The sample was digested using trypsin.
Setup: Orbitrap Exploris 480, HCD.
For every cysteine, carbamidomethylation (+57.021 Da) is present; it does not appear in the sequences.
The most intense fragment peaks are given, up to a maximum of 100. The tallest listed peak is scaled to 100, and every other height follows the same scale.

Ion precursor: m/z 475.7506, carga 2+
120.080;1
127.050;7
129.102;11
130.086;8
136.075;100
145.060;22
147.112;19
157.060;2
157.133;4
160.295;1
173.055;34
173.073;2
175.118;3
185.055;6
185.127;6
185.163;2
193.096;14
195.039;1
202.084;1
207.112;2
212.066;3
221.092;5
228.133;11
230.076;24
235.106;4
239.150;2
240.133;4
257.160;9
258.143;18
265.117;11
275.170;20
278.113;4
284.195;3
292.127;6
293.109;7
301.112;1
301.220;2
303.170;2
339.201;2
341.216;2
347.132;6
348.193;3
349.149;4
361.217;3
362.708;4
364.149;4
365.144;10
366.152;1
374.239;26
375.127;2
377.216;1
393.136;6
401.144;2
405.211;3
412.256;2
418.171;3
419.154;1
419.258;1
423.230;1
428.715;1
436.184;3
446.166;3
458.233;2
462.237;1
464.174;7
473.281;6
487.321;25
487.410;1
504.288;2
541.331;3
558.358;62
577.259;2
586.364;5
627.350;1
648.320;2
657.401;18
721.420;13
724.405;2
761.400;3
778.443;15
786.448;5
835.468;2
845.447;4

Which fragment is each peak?
129.102,y1-H2O
130.086,y1-NH3
136.075,Imm-Y
145.060,a2
147.112,y1
157.133,internal AI-CO
173.055,b2
185.127,internal AI
193.096,internal GY-CO
202.084,a3
207.112,internal YA-CO
212.066,b3-H2O
221.092,internal GY
228.133,internal VQ
230.076,b3
235.106,internal YA
257.160,y2-H2O
258.143,y2-NH3
275.170,y2
278.113,internal GGY
284.195,internal AIV
292.127,internal GYA
341.216,internal IVQ
349.149,internal GGYA
361.217,y6^2
365.144,a4
374.239,y3
375.127,b4-H2O
393.136,b4
405.211,internal GYAI
412.256,internal AIVQ
436.184,a5
446.166,b5-H2O
464.174,b5
487.321,y4
541.331,y5-NH3
558.358,y5
577.259,b6
721.420,y6
778.443,y7
835.468,y8

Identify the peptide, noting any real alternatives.
1. DGGYAIVQK [99%]

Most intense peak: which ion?
For m/z 136.075, the assignment is Imm-Y: the immonium ion of tyrosine.